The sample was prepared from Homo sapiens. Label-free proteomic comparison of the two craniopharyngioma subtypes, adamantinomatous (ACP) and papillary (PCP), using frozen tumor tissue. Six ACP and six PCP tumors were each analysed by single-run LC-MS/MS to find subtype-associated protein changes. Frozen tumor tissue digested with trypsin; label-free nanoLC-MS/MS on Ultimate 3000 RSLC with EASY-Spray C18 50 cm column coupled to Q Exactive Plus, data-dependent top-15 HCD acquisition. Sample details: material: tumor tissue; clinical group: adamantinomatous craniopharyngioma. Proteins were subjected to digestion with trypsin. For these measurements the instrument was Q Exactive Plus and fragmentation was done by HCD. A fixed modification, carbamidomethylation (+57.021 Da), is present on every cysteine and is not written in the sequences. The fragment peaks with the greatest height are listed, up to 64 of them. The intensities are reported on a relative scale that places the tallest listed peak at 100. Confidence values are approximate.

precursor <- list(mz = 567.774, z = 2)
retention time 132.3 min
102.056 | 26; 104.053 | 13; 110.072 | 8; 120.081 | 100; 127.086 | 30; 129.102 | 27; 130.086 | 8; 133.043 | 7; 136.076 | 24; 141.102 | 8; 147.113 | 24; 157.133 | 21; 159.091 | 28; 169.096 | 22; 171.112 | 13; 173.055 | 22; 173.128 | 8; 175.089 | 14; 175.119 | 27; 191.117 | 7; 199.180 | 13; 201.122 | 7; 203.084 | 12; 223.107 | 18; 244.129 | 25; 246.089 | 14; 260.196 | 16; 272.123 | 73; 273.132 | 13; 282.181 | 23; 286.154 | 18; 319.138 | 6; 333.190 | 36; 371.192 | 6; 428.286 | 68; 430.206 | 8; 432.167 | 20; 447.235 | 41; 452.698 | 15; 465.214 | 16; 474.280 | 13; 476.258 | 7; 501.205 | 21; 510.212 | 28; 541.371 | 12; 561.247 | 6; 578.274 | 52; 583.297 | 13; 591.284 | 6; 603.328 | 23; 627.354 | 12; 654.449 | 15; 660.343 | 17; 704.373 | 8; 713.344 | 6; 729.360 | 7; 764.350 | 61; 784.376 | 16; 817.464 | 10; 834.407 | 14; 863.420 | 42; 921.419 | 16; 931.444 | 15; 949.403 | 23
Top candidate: DGVVWMNWK
Certainty: very strong, 99%
Next best: none
PTMs: none
Theoretical neutral mass: 1133.5328 Da
Explained intensity: 37%
Backbone bonds with an ion: 7 of 8
Protein match: Fibrinogen beta chain (FGB, P02675)
Species: Homo sapiens
Peptide ends: one end was not made by the enzyme
Residues whose order the peaks leave open: D1-G2
Peak labels:
- 272.123: b3
- 764.350: y5
- 578.274: y4
- 863.420: y6
- 447.235: y3
- 333.190: y2
- 159.091: imm(W)
- 129.102: y1-H2O
- 244.129: a3
- 147.113: y1
- 173.055: b2
- 432.167: internal-WMN
- 104.053: imm(M)
- 130.086: y1-NH3
- 430.206: y3-NH3
- 371.192: b4
- 561.247: y4-NH3